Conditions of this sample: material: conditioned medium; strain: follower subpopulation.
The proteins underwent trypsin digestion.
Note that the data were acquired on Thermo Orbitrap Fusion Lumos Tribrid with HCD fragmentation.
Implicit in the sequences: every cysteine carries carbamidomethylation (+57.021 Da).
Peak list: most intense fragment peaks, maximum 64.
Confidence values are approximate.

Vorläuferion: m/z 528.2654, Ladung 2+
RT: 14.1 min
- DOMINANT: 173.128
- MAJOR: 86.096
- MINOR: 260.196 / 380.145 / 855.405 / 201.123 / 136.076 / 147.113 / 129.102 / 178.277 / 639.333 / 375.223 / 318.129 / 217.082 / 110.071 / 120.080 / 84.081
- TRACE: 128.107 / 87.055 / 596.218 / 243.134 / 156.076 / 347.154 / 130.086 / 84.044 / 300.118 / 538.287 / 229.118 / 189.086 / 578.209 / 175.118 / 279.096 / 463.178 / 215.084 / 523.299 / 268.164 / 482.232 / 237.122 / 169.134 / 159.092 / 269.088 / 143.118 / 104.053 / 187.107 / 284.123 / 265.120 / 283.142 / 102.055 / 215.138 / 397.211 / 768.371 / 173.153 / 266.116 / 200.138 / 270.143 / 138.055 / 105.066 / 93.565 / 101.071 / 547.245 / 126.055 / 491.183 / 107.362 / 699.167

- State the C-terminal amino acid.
  Residue: lysine (K).

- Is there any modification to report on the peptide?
  No, none to report.

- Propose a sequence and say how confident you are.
  SISETYDLK
Match probability: 99%

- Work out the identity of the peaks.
  imm. E-18: 84.044
imm. K-17: 84.081
imm. L/I: 86.096
imm. E: 102.055
y1-18: 129.102
y1-17: 130.086
imm. Y: 136.076
y1: 147.113
a2: 173.128
internal SE-28: 189.086
b2: 201.123
internal SE: 217.082
internal DL: 229.118
internal TY-28: 237.122
y2: 260.196
internal TY: 265.120
b3-18: 270.143
internal YD: 279.096
internal SET-18: 300.118
internal SET: 318.129
y3: 375.223
internal TYD: 380.145
y4: 538.287
y5: 639.333
y6: 768.371
y7: 855.405